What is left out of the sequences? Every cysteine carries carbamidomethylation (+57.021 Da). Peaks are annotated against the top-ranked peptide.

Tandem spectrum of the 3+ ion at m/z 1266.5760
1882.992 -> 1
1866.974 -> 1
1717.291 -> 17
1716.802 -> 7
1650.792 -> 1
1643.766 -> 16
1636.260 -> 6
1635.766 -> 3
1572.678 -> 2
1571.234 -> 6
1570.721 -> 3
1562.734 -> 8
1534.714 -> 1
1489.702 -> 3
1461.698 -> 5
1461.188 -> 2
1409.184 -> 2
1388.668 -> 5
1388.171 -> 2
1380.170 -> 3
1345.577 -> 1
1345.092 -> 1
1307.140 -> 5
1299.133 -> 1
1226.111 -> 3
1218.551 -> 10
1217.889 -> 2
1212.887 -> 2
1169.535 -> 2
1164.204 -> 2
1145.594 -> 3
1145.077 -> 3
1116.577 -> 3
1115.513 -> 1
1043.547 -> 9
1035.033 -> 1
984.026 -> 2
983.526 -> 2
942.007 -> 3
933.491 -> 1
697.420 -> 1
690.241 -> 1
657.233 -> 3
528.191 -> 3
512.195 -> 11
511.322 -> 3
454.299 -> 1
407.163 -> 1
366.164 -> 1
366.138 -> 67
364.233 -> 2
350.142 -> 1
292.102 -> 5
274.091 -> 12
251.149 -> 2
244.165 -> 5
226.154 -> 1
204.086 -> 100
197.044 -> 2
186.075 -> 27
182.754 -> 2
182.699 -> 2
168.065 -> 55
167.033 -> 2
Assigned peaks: 244.165: y2 +PK; 454.299: y4 +PL; 511.322: y5 +G; 697.420: y7 +SV; 251.149: b2 +LH; 364.233: b3 +I; 226.154: y2-H2O; 168.065: HexNAc-2H2O; 186.075: HexNAc-H2O; 204.086: HexNAc; 366.138: HexHexNAc; 512.195: HexHexNAcFuc; 528.191: Hex2HexNAc; 942.007: Y0++; 1043.547: Y1++; 1116.577: Y1+Fuc++; 1145.077: Y2++; 1226.111: Y3++; 1307.140: Y4++; 1388.171: Y5++; 1882.992: Y0; 1388.668: Y5++ isotope
Rank 1: LHINHNNLTESVGPLPK with an N-glycan of about 1915 Da, composition not settled 90%
Neutral mass: 3796.706 Da

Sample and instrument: Protease: trypsin. Fragmentation was carried out by HCD.